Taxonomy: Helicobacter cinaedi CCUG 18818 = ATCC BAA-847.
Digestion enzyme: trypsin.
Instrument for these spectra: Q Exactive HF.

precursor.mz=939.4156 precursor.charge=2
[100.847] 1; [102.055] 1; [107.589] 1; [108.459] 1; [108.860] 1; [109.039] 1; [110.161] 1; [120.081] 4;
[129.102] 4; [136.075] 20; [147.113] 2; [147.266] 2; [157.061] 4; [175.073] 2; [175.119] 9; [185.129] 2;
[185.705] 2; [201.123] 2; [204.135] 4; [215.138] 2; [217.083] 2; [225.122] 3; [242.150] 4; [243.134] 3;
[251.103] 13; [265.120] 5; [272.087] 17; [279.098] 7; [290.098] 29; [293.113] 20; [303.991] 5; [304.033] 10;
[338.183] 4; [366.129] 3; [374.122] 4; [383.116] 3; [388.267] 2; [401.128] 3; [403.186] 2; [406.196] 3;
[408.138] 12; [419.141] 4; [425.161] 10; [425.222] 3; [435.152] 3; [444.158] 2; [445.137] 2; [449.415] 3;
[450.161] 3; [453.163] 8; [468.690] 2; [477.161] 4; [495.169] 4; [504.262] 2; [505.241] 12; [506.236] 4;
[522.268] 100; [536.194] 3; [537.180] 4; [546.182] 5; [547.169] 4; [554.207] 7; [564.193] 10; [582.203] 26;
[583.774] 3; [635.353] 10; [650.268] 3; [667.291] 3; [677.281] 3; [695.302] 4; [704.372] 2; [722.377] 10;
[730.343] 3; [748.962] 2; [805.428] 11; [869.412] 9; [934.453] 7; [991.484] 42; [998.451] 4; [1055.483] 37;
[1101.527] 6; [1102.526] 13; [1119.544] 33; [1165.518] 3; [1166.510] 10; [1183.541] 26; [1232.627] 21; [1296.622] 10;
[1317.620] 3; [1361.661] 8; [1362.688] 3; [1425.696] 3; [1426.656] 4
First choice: SSDYEIQGEM(ox)SLPSYR - 0.99
Modified residues: oxidation on M10 | Precursor error: +0.9 ppm | Share of listed intensity explained: 75% | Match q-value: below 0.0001 | Precursor neutral mass: 1876.817 Da | Order taken from the database: none
Labelled peaks:
y1 175.119
y2 338.183
y3 425.222
y4 522.268
y5 635.353
y6 722.377
y7 869.412
y8 998.451
y9 1055.483
y10 1183.541
y11 1296.622
b2 175.073
b3 290.098
b4 453.163
b5 582.203
y4-H2O 504.262
y4-NH3 505.241
y6-H2O 704.372
y9-CH4SO 991.484
y10-CH4SO 1119.544
y10-H2O 1165.518
y10-NH3 1166.510
y11-CH4SO 1232.627
b2-H2O 157.061
b3-H2O 272.087
b4-H2O 435.152
b5-H2O 564.193
b6-H2O 677.281
a5 554.207
int SL 201.123
int EI-CO 215.138
int EI-H2O 225.122
int IQ 242.150
int EI 243.134
int SY 251.103
int YE-CO 265.120
int DY 279.098
int YE 293.113
int SDY 366.129
int YEI 406.196
int DYE 408.138
int SDYE 495.169
immonium E 102.055
immonium Y 136.075